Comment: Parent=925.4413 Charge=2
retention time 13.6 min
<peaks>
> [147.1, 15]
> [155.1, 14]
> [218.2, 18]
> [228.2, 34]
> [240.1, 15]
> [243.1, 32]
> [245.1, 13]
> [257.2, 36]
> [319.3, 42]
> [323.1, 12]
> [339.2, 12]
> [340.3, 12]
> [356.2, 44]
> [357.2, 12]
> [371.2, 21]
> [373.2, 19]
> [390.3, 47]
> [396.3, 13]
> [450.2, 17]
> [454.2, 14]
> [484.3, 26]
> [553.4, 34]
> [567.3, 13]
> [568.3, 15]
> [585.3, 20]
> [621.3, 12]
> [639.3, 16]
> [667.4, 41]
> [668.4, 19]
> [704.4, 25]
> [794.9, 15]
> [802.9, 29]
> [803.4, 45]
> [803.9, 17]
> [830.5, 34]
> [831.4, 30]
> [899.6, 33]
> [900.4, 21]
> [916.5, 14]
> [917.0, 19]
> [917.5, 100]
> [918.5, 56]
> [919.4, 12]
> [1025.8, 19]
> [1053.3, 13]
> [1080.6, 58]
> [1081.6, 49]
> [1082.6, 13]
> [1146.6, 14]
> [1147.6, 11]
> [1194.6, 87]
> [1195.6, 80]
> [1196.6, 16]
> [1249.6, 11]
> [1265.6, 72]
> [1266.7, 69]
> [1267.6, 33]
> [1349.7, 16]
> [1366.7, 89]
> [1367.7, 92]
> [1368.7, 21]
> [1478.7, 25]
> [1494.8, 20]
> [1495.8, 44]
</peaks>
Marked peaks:
* 147.1 = y1
* 218.2 = y2
* 319.3 = y3
* 390.3 = y4
* 553.4 = y5
* 667.4 = y6
* 830.5 = y7
* 917.5 = y8
* 1080.6 = y9
* 1194.6 = y10
* 1265.6 = y11
* 1366.7 = y12
* 1494.8 = y13
* 228.2 = b2
* 356.2 = b3
* 484.3 = b4
* 585.3 = b5
* 373.2 = y4-NH3
* 450.2 = y8-H2O++
* 1349.7 = y12-NH3
* 802.9 = y14-H2O++
* 339.2 = b3-NH3
* 567.3 = b5-H2O
* 568.3 = b5-NH3
* 639.3 = b6-NH3
* 357.2 = b3 isotope
* 668.4 = y6 isotope
* 918.5 = y8 isotope
* 1081.6 = y9 isotope
* 1195.6 = y10 isotope
* 1266.7 = y11 isotope
* 1367.7 = y12 isotope
What it could be:
* INQQTANYSYNYATAK: very strong
Elemental formula: C81H120N22O28 | Mass error: +2.1 ppm | Source protein: Pyruvate flavodoxin/ferredoxin oxidoreductase domain protein (Nmar_0413, A9A5B0) | Protein positions: 209-224 | Measured neutral mass: 1848.868 Da | Stretches of unproven order: I1-N2

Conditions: The material is from Nitrosopumilus maritimus SCM1. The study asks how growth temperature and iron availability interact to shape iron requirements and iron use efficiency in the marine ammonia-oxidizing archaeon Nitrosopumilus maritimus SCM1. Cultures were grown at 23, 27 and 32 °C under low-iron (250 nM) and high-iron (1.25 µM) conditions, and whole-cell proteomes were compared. Recorded for this sample: strain: SCM1; material: whole cells; medium: trace metal clean medium with 1 mM ammonia. Protein cleavage by trypsin. Tandem mass spectra were obtained on Orbitrap Fusion. Low-resolution MS/MS; allow 0.5 m/z on fragment masses.